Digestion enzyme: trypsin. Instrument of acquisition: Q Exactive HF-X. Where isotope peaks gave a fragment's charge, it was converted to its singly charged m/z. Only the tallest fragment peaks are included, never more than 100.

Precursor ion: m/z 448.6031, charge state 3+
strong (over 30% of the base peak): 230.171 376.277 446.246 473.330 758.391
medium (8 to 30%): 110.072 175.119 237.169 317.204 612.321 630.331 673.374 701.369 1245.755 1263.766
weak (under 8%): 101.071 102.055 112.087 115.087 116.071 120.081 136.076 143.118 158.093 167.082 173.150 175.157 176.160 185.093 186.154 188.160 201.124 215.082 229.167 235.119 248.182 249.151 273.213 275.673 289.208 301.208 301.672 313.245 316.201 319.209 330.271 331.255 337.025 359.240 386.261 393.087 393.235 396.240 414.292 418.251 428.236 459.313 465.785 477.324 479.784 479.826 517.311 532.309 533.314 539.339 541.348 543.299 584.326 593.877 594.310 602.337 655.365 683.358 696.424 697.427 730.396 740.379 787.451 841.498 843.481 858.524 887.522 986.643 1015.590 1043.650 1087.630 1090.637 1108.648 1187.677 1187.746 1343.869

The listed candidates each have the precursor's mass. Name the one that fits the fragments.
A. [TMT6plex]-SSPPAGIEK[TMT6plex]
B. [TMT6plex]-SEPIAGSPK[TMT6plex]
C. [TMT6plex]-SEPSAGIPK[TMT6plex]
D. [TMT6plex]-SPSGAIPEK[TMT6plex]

C; [TMT6plex]-SEPSAGIPK[TMT6plex].

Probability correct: 0.99
Identified fragments:
102.055,imm. E
167.082,int(PS-H2O)
185.093,int(PS)
230.171,cleaved tag
237.169,y2^2
289.208,a1
317.204,b1
376.277,y1
418.251,a2
428.236,b2-H2O
446.246,b2
473.330,y2
543.299,b3
602.337,a4
612.321,b4-H2O
630.331,b4
673.374,a5
683.358,b5-H2O
701.369,b5
730.396,a6
740.379,b6-H2O
758.391,b6